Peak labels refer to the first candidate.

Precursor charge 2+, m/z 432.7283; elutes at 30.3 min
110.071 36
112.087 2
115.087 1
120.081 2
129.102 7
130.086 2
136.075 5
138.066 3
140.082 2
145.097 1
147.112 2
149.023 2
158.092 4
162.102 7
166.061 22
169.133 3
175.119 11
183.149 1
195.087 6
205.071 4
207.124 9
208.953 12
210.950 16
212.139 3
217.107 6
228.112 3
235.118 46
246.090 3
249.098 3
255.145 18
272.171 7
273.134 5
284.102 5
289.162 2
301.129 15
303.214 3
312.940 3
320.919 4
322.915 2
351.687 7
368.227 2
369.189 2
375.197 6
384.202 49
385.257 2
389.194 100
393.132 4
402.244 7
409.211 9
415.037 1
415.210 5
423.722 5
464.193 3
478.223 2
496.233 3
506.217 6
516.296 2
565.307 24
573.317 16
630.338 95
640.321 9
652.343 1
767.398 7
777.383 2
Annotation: 175.119 y1 +R, 272.171 y2 +P, 385.257 y3 +L, 516.296 y4 +M, 573.317 y5 +G, 630.338 y6 +G, 767.398 y7 +H, 384.202 y7^2, 235.118 b2 +PH, 158.092 y1-NH3, 255.145 y2-NH3, 368.227 y3-NH3, 217.107 b2-H2O, 207.124 a2, 423.722 precursor-H2O^2, 195.087 internal HG, 246.090 internal GGM, 110.071 immonium H, 112.087 immonium R-NH3
Peptide matches:
1. PHGGMLPR - near certain
PTMs: none | Molecular formula: C37H61N13O9S | Calculated mass: 863.4436 Da | Precursor error: -1.8 ppm | Matched intensity: 49% | Bonds covered: 7 of 7 | Source protein: Large ribosomal subunit protein mL66 (MRPS18A, Q9NVS2) | Location: 95-102 | Organism: Homo sapiens | Measured neutral mass: 863.442 Da | Order not shown by the fragments: none

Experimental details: Sample species: Homo sapiens. The proteins underwent trypsin digestion. Fragmentation by HCD.